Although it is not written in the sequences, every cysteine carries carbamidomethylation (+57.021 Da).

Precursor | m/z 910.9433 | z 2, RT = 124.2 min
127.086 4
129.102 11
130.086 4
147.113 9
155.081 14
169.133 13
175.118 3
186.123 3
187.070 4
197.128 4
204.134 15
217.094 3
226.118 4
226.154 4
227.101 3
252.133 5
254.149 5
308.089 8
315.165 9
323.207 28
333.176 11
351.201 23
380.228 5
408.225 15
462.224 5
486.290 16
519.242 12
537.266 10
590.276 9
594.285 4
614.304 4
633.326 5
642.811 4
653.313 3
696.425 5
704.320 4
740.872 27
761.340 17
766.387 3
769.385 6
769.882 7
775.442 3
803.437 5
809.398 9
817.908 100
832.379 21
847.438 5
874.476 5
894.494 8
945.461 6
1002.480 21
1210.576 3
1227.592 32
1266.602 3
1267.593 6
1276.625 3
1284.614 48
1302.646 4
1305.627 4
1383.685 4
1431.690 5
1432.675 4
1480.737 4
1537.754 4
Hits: {"GEPGPVGPQGLAGNAGEEGK": "almost certain, 99%"}
Modifications: none | Chemical formula: C76H121N23O29 | Calculated mass: 1819.8701 Da | Observed mass: 1819.872 Da | Stretches of unproven order: G1-E2, P8-Q9, G16-E17
Peak labels: 127.09 is int PG-CO | 129.10 is y1-H2O+ | 130.09 is y1-NH3+ | 147.11 is y1+ | 155.08 is int PG | 169.13 is int PV-CO | 186.12 is y2-H2O+ | 187.07 is b2+ | 197.13 is int PV | 204.13 is y2+ | 226.12 is int PQ | 227.10 is int EP | 252.13 is int PGP | 254.15 is int GPV | 315.17 is y3-H2O+ | 333.18 is y3+ | 351.20 is int PGPV | 408.23 is int PGPVG | 519.24 is y5+ | 537.27 is b6+ | 590.28 is y6+ | 594.29 is b7+ | 614.30 is y13++ | 642.81 is y14++ | 704.32 is y7+ | 740.87 is y16++ | 761.34 is y8+ | 769.39 is y17++ | 769.88 is y17++ iso1 | 809.40 is y18-NH3++ | 817.91 is y18++ | 832.38 is y9+ | 945.46 is y10+ | 1002.48 is y11+ | 1210.58 is y13-NH3+ | 1227.59 is y13+ | 1266.60 is y14-H2O+ | 1267.59 is y14-NH3+ | 1284.61 is y14+ | 1302.65 is b15+ | 1383.69 is y15+ | 1480.74 is y16+ | 1537.75 is y17+

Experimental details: Origin (species): Danio rerio. Proteomics of whole brain homogenates from zebrafish larvae carrying the gabra1 sa43718 nonsense allele compared with wildtype siblings. Pools of nine brains per genotype with two biological replicates were analysed to find proteins with abnormal expression after loss of gabra1 function. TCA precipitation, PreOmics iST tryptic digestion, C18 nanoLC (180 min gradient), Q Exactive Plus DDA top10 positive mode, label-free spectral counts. Sample details: material: whole brain homogenate. The proteins had been digested by trypsin.